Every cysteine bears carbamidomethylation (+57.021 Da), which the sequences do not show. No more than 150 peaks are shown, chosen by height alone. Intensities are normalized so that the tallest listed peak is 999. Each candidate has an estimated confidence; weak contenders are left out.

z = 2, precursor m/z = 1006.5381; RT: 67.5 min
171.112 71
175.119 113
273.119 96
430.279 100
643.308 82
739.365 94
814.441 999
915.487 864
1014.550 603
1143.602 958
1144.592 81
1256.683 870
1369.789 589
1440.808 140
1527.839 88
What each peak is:
- y1 +R, 175.12
- y4 +AAL, 430.28
- y8, 814.44
- y9 +T, 915.49
- y10 +V, 1014.55
- y11 +E, 1143.60
- y12 +L, 1256.68
- y14 +AL, 1440.81
- y15 +S, 1527.84
- b2 +VA, 171.11
- b7, 643.31
- b8-NH3, 739.37
- NSA internal, 273.12
Candidate: VAAENSALLEVTPGTEAALR
Reliability: high
Modifications: none
Chemical formula: C86H146N24O31
Precursor error: +1.5 ppm
Share of listed intensity explained: 88%
Bonds covered: 11 of 19
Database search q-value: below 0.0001
Order taken from the database: V1-A2, A3-N5, P13-E16, A17-L19

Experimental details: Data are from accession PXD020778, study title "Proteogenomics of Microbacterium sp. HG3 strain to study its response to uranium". Sample origin: Microbacterium sp. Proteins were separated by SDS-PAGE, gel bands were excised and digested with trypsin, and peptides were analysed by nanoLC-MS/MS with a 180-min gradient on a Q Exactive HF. Sample conditions: strain: HG3. enzyme=trypsin. Acquired on Q Exactive HF.